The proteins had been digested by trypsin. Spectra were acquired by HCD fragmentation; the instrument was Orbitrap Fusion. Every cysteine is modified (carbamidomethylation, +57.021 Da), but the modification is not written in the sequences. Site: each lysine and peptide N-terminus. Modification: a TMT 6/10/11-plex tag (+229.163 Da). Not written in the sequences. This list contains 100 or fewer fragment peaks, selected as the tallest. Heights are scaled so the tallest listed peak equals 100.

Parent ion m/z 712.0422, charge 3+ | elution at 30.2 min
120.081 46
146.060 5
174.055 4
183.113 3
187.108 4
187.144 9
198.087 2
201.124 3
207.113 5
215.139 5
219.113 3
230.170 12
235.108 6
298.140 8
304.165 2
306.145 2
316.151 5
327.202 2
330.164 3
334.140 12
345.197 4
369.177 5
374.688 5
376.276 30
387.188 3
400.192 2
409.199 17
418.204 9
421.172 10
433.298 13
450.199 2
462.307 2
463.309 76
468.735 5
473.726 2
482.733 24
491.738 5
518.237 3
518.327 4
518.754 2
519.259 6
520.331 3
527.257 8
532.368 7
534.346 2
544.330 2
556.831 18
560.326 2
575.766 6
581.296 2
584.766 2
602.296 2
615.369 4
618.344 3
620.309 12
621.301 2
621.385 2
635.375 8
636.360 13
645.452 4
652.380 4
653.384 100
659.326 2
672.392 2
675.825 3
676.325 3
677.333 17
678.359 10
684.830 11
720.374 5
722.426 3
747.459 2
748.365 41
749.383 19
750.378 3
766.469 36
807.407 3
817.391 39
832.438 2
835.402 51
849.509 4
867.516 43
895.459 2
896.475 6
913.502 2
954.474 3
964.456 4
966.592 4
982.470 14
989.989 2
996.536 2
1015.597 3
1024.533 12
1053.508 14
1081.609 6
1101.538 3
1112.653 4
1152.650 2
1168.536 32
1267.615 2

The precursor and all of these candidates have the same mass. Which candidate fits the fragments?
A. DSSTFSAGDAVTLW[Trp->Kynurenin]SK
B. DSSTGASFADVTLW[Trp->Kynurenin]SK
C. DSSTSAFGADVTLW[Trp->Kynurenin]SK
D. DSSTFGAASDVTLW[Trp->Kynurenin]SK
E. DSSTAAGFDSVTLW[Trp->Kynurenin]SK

DSSTGASFADVTLW[Trp->Kynurenin]SK, listed as B. How many b and y ions match? 14 for A, 19 for B, 16 for C, 14 for D and 12 for E.

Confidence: probable, 90%
Ions assigned:
120.081 immonium F
183.113 internal VT-H2O
187.144 internal TL-CO
201.124 internal VT
207.113 internal SF-CO
215.139 internal TL
219.113 internal FA
230.170 whole tag
235.108 internal SF
298.140 internal DVT-H2O
304.165 internal LW[Trp->Kynurenin]
306.145 internal ASF
316.151 internal DVT
334.140 internal FAD
345.197 b1
376.276 y1
387.188 internal ADVT
421.172 internal SFAD
463.309 y2
519.259 b3
602.296 b4-H2O
620.309 b4
635.375 y3-H2O
636.360 y3-NH3
653.384 y3
659.326 b5-H2O
677.333 b5
720.374 a6
748.365 b6
766.469 y4
807.407 a7
817.391 b7-H2O
835.402 b7
849.509 y5-H2O
867.516 y5
895.459 y15²⁺
954.474 a8
964.456 b8-H2O
966.592 y6
982.470 b8
1053.508 b9
1081.609 y7
1152.650 y8
1168.536 b10
1267.615 b11